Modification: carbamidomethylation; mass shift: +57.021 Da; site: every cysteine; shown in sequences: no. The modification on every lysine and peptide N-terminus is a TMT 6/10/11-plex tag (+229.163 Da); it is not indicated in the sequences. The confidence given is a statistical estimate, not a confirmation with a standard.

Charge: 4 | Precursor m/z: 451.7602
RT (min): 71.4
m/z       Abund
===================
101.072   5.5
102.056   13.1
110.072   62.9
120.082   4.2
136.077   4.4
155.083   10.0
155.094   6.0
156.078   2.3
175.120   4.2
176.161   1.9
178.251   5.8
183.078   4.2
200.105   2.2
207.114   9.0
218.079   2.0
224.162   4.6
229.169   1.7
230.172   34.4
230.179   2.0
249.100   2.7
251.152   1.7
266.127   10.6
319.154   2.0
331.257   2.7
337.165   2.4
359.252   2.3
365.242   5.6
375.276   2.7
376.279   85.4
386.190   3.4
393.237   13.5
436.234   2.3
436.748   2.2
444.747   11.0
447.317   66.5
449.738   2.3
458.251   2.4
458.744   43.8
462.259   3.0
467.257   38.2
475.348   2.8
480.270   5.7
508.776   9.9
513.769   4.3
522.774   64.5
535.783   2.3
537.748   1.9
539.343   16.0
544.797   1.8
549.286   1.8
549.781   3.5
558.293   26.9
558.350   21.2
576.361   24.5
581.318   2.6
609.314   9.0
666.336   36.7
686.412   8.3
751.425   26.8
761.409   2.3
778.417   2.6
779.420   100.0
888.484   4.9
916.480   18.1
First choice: YSEGLHQAIEAK [firm]
Precursor error: +10.2 ppm
Share of listed intensity explained: 81%
Bonds covered: 11 of 11
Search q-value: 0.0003
Organism: Desulfitobacterium hafniense
Observed mass: 1803.012 Da
Matched peaks: 101.072 Imm-Q | 102.056 Imm-E | 110.072 Imm-H | 136.077 Imm-Y | 200.105 int QA | 224.162 y2^2 | 230.172 cleaved tag | 251.152 int LH | 266.127 int HQ | 337.165 int HQA | 359.252 y1-NH3 | 365.242 a1 | 376.279 y1 | 393.237 b1 | 436.234 int GLHQ | 447.317 y2 | 449.738 b6-H2O^2 | 458.744 b6^2 | 462.259 b2-H2O | 480.270 b2 | 513.769 b7-H2O^2 | 522.774 b7^2 | 549.286 b8-H2O^2 | 549.781 b8-NH3^2 | 558.293 b8^2 | 558.350 y3-H2O | 576.361 y3 | 581.318 a3 | 609.314 b3 | 666.336 b4 | 751.425 a5 | 761.409 b5-H2O | 779.420 b5 | 888.484 a6 | 916.480 b6

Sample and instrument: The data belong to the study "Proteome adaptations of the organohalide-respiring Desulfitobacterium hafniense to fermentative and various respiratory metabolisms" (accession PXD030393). The biological material was derived from Desulfitobacterium hafniense DCB-2. The sample: strain: DCB-2; material: cells; extract: OFF-Gel peptide fraction; fraction: 05. Protease for the digest: trypsin. These are HCD spectra acquired on Orbitrap Fusion Lumos.